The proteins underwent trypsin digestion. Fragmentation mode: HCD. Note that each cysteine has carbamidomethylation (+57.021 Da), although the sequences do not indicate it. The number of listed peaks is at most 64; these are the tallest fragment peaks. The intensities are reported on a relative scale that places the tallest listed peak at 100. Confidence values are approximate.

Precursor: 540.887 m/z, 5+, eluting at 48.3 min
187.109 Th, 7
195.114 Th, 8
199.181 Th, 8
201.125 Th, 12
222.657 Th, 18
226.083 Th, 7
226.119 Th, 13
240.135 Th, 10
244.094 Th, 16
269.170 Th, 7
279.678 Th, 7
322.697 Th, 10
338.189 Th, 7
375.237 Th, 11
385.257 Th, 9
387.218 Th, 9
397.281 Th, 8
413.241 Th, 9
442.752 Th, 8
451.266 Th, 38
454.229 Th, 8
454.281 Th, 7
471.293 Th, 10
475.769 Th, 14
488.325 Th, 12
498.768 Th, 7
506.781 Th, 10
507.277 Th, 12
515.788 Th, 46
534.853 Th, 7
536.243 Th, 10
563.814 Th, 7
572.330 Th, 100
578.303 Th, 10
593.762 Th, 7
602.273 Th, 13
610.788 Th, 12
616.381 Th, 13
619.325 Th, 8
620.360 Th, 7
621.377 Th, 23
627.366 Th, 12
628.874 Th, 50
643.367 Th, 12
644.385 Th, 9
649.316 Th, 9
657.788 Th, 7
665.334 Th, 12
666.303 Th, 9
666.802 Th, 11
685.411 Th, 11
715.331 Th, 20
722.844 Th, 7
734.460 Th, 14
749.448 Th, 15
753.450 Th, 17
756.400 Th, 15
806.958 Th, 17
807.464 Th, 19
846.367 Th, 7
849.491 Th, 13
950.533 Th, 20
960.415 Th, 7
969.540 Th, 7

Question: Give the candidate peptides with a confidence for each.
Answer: KVENEDMNKDQILLEKEAELRR [secure]

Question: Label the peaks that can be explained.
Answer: 222.66 y3++ | 226.08 internal-EN-H2O | 244.09 internal-EN | 322.70 y5++ | 387.22 y6++ | 442.75 y7-NH3++ | 451.27 y7++ | 454.23 b4-NH3 | 506.78 y8-H2O++ | 507.28 y8-NH3++ | 515.79 y8++ | 536.24 b9-NH3++ | 563.81 y9-NH3++ | 572.33 y9++ | 593.76 b10-NH3++ | 602.27 b10++ | 620.36 y10-NH3++ | 627.37 y5-NH3 | 628.87 y10++ | 644.39 y5 | 657.79 b11-NH3++ | 666.30 b11++ | 666.80 b11++ M+1 | 685.41 y11++ | 715.33 b6 | 722.84 b12++ | 749.45 y12++ | 756.40 y6-NH3 | 806.96 y13++ | 807.46 y13++ M+1 | 846.37 b7 | 960.42 b8

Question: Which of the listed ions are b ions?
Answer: b6, b7, b8, b10, b11 and b12.